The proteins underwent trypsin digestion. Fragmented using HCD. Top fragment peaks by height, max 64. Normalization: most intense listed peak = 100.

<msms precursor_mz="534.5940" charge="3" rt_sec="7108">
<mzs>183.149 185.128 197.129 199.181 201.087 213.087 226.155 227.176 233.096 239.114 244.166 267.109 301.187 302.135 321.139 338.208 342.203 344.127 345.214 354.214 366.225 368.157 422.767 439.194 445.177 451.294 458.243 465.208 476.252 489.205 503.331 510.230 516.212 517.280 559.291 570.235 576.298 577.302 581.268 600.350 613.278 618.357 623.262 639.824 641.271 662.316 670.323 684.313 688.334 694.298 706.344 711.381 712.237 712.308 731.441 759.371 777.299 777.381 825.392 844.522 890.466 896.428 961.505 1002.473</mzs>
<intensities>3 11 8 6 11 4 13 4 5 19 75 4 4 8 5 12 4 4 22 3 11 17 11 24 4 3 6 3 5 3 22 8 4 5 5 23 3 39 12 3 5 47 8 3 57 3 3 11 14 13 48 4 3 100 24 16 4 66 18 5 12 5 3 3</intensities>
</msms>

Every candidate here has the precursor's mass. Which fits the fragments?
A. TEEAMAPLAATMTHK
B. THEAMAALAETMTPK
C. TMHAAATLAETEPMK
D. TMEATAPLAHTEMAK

Answer: B
The b and y ion matches total 2 for A, 17 for B, 2 for C and 1 for D.

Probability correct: 0.99
Ions assigned: [(712.308, "b7"), (244.166, "y2"), (777.381, "y7"), (641.271, "b6"), (706.344, "y6"), (577.302, "y5"), (439.194, "b4"), (570.235, "b5"), (345.214, "y3"), (239.114, "b2"), (825.392, "b8"), (368.157, "b3"), (759.371, "y7-H2O"), (688.334, "y6-H2O"), (226.155, "y2-H2O"), (694.298, "b7-H2O"), (890.466, "y8"), (684.313, "a7"), (201.087, "EA internal"), (185.128, "AL internal"), (623.262, "b6-H2O"), (302.135, "AET internal"), (458.243, "y4-H2O"), (476.252, "y4"), (613.278, "a6"), (559.291, "y5-H2O"), (233.096, "TM internal"), (321.139, "b6++"), (896.428, "b9"), (267.109, "HE internal"), (961.505, "y9")]